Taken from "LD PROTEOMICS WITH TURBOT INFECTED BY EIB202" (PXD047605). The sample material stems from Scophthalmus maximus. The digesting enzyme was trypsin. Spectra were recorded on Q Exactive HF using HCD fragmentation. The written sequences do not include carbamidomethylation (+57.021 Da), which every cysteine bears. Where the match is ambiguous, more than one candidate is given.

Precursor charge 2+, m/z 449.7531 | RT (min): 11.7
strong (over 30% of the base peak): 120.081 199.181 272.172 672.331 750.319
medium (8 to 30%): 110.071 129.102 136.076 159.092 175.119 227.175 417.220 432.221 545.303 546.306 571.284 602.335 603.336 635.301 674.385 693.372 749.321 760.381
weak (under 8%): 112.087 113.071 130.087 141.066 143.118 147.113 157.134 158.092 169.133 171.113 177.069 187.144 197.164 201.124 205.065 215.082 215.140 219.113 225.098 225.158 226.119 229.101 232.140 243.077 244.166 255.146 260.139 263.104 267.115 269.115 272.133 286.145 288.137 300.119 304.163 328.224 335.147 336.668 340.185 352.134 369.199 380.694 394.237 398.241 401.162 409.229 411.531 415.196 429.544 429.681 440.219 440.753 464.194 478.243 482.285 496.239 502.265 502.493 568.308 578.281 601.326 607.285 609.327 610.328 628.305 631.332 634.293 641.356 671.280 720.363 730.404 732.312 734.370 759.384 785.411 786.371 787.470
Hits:
  IITPSDPR (98%)
Calculated monoisotopic mass: 897.4920 Da
Bond coverage: 5 of 7
Taxon: Scophthalmus maximus
Order not shown by the fragments: P4-D6
Peak labels:
  272.172 y2
  199.181 a2
  672.331 y6
  227.175 b2
  175.119 y1
  571.284 y5
  300.119 internal PSD
  286.145 y5++
  785.411 y7
  328.224 b3
  158.092 y1-NH3
  336.668 y6++
  112.087 imm(R-NH3)
  255.146 y2-NH3
  609.327 b6-H2O